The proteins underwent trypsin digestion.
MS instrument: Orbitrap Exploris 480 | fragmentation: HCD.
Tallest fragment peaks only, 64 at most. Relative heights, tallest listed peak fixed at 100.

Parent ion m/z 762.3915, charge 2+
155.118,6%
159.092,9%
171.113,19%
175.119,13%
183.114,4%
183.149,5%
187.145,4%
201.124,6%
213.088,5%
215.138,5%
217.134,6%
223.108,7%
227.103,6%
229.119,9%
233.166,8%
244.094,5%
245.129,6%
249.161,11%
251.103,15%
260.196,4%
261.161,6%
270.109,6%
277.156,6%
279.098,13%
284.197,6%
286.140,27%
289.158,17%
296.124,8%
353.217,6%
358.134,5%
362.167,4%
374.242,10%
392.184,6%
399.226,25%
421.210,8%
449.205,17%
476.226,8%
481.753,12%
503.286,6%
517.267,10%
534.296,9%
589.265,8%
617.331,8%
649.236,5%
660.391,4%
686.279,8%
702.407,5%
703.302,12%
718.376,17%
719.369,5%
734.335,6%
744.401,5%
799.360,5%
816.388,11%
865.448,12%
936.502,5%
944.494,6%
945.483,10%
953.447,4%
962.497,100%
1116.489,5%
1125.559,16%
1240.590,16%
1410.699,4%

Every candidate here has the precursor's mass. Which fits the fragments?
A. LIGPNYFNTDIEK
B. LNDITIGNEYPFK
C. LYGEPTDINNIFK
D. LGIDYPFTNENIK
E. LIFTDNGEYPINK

(D)

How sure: almost certain
Fragment assignments:
171.113	b2
201.124	internal ID-CO
217.134	internal PF-CO
229.119	internal ID
244.094	internal NE
245.129	internal PF
251.103	internal DY-CO
260.196	y2
279.098	internal DY
284.197	b3
286.140	internal GID
374.242	y3
392.184	internal IDY
399.226	b4
449.205	internal GIDY
481.753	y8^2+
503.286	y4
589.265	internal PFTNE
617.331	y5
718.376	y6
865.448	y7
944.494	y8-H2O
962.497	y8
1125.559	y9
1240.590	y10
1410.699	y12